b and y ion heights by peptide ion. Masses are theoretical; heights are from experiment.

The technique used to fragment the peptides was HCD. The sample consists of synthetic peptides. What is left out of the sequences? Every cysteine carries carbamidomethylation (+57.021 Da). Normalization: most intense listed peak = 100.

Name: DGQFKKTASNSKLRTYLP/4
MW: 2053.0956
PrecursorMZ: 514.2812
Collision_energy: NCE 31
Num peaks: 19
116.071 100 y1+
173.056 3 b2+
229.155 4 y2+
301.114 6 b3+
403.214 1 b7++
438.732 1 b8++
448.183 2 b4+
482.248 2 b9++
539.270 2 b10++
554.969 3 b15+++
585.337 3 y15+++
609.323 53 b16+++
625.349 3 y11++
647.018 60 b17+++
647.030 60 y17+++
675.872 2 y12++
704.373 3 b6+
762.451 3 y6+
913.481 12 b16++

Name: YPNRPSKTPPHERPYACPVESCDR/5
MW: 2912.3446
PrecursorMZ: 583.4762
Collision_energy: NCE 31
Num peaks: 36
175.119 8 y1+
225.592 1 y3++
261.123 2 b2+
269.108 4 y4++
290.146 4 y2+
333.629 1 y5++
422.227 1 b7++
425.891 1 b11+++
431.690 14 y7++
450.177 8 y3+
472.751 4 b8++
511.705 1 y8++
520.939 1 b13+++
521.277 2 b9++
531.267 1 b4+
537.209 45 y4+
569.804 1 b10++
607.645 4 b15+++
631.324 25 b16+++
638.333 2 b11++
657.293 8 y16+++
666.251 100 y5+
684.667 98 b17+++
690.976 1 y17+++
717.018 3 b18+++
750.041 3 b19+++
765.320 10 y6+
780.905 1 b13++
793.055 1 b20+++
819.854 1 y13++
843.447 2 b7+
862.372 12 y7+
936.909 3 y15++
944.495 5 b8+
946.482 3 b16++
985.436 1 y16++

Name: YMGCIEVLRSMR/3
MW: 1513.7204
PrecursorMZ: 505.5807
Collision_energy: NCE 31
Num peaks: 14
175.119 3 y1+
295.111 2 b2+
306.159 1 y2+
352.133 1 b3+
381.226 3 y6++
393.191 1 y3+
445.747 2 y7++
502.289 4 y8++
549.293 1 y4+
582.305 5 y9++
610.816 100 y10++
676.336 33 y11++
761.445 1 y6+
890.488 1 y7+

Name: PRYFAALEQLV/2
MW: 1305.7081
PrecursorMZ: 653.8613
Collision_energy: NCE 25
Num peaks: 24
118.086 4 y1+
231.170 22 y2+
254.161 3 b2+
353.687 1 b6++
359.229 7 y3+
410.229 5 b7++
417.224 1 b3+
474.751 22 b8++
488.271 2 y4+
538.780 100 b9++
564.293 3 b4+
595.322 33 b10++
601.356 1 y5+
635.330 6 b5+
672.393 1 y6+
706.367 12 b6+
743.430 1 y7+
819.451 17 b7+
890.498 1 y8+
948.494 18 b8+
1053.562 1 y9+
1076.552 33 b9+
1189.636 2 b10+
1209.663 1 y10+